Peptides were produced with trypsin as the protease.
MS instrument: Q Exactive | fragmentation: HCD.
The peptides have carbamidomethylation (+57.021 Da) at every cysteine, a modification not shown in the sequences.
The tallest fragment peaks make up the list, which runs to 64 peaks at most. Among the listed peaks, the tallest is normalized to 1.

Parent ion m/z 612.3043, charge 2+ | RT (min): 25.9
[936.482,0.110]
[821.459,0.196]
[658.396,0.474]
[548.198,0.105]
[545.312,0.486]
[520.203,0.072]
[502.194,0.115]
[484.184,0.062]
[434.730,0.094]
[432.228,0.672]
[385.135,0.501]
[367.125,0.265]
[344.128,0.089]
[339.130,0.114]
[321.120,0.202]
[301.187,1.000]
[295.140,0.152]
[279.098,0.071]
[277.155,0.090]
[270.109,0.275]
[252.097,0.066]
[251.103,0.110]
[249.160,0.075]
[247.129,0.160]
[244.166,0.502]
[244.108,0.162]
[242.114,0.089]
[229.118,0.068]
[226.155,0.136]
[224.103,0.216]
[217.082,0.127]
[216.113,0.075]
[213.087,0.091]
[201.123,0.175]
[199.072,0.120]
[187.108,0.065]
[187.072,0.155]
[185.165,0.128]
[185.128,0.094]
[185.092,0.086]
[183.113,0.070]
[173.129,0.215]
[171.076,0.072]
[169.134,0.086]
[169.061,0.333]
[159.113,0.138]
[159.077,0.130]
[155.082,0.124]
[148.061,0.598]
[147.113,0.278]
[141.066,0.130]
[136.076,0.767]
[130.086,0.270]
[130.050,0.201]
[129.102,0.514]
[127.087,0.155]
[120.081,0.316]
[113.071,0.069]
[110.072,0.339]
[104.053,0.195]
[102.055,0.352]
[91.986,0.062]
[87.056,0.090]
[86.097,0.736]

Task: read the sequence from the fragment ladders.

Precursor record: m/z 612.3043 | charge 2+ | neutral mass 1222.594 Da.

Start at 19.018 (water plus a proton) and follow the y series from the C-terminus:
y1 147.113: +128.095 = K
y2 244.166: +97.053 = P
y3 301.187: +57.021 = G
y4 432.228: +131.041 = M
y5 545.312: +113.084 = L/I
y6 658.396: +113.084 = L/I
y7 821.459: +163.063 = Y
y8 936.482: +115.023 = D
Last y ion to MH+: 287.12 = a mass that would fit T + W

Sequence with mass gaps: <287.12>DYLLMGPK. I and L are not distinguished.

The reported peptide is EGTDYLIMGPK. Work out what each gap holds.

287.12 = EGT (calculated 287.112)
Its calculated mass is 1222.590 Da, and the precursor gives 1222.594.

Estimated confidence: confident, 99%
Peak assignments: 147.113 [y1], 244.166 [y2], 301.187 [y3], 432.228 [y4], 545.312 [y5], 658.396 [y6], 821.459 [y7], 936.482 [y8], 187.072 [b2], 129.102 [y1-H2O], 130.086 [y1-NH3], 226.155 [y2-H2O], 169.061 [b2-H2O], 270.109 [b3-H2O], 385.135 [b4-H2O], 548.198 [b5-H2O], 102.055 [a1], 159.077 [a2], 127.087 [GP-CO internal], 155.082 [GP internal], 199.072 [TD-H2O internal], 217.082 [TD internal], 249.160 [YL-CO internal], 251.103 [DY-CO internal], 277.155 [YL internal], 279.098 [DY internal], 86.097 [L/I immonium], 104.053 [M immonium], 136.076 [Y immonium]